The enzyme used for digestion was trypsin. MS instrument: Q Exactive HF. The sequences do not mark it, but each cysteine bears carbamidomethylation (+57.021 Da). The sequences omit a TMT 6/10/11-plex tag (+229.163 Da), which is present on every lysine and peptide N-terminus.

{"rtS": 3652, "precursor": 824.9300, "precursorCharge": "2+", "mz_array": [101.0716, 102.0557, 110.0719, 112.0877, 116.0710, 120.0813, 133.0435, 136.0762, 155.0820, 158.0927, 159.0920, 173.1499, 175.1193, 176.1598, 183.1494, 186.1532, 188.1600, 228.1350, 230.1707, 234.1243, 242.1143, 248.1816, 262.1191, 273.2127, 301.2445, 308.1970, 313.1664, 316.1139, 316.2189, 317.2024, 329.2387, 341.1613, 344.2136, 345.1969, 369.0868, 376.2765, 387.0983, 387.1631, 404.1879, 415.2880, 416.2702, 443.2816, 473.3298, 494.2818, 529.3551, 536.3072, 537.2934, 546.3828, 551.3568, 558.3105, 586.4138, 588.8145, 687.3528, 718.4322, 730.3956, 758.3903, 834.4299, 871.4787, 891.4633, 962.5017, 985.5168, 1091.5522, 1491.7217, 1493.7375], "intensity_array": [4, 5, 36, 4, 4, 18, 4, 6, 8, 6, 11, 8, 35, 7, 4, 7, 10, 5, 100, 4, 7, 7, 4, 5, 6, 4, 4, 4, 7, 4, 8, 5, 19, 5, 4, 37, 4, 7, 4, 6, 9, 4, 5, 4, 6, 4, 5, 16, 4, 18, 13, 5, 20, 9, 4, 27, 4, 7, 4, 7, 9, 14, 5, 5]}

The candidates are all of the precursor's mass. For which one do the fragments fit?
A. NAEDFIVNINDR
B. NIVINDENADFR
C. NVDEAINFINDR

NVDEAINFINDR (C).

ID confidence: near certain, 99%
Identified fragments:
y1	175.1193
y3	404.1879
y7	891.4633
y8	962.5017
y9	1091.5522
b1	344.2136
b2	443.2816
b3	558.3105
b4	687.3528
b5	758.3903
b6	871.4787
b7	985.5168
y1-NH3	158.0927
y3-NH3	387.1631
a1	316.2189
a2	415.2880
a5	730.3956
int(DEA)	316.1139
immonium E	102.0557
immonium R-NH3	112.0877
immonium F	120.0813
intact tag	230.1707